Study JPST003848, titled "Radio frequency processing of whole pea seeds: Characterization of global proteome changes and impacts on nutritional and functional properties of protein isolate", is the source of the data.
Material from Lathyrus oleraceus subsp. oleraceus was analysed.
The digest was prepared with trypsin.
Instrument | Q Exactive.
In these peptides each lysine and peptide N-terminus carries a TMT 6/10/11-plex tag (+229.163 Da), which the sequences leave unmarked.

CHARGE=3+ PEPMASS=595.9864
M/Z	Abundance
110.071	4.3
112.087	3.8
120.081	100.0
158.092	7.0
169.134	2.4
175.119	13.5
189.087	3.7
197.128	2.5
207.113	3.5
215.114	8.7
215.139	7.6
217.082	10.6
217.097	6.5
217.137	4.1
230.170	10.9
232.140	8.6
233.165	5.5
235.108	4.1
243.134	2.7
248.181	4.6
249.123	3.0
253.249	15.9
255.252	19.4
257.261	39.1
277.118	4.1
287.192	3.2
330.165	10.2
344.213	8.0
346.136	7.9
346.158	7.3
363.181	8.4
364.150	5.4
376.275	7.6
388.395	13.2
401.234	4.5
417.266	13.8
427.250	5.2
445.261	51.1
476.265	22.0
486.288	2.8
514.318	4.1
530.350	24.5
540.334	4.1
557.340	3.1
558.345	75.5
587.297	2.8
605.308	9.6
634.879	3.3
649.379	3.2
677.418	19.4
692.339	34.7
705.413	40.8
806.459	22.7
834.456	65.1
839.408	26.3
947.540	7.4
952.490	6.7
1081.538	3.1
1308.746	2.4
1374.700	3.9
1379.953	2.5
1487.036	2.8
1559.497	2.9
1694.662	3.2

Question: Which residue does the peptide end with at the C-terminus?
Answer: Arginine (R)

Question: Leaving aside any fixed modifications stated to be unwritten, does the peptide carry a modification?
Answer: Negative.

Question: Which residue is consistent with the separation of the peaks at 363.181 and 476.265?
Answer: They sit 113.084 apart, and that matches leucine or isoleucine (L/I) (residue mass 113.084).

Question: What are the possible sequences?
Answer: GGTLFEIFSELMGR - 99%

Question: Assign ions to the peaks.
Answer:
112.087  R-NH3 immonium
120.081  F immonium
158.092  y1-NH3
175.119  y1
189.087  int(SE-CO)
197.128  int(TL-H2O)
207.113  int(FS-CO)
215.114  y2-NH3
215.139  int(TL)
217.082  int(SE)
217.097  int(FS-H2O)
230.170  cleaved tag
232.140  y2
235.108  int(FS)
243.134  int(EI)
249.123  int(FE-CO)
277.118  int(FE)
287.192  b1
330.165  int(SEL)
344.213  b2
346.158  y3-NH3
363.181  y3
364.150  int(FSE)
417.266  a3
427.250  b3-H2O
445.261  b3
476.265  y4
530.350  a4
540.334  b4-H2O
558.345  b4
587.297  y5-H2O
605.308  y5
677.418  a5
692.339  y6
705.413  b5
806.459  a6
834.456  b6
839.408  y7
947.540  b7
952.490  y8
1081.538  y9

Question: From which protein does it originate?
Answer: Pyruvate dehydrogenase E1 component subunit alpha (KIW84_043797, A0A9D5AV12, Pisum sativum), residues 132 to 145.

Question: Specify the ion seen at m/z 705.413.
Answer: mz=705.413; ion=b5; description=the first 5 residues (GGTLF), charge 1+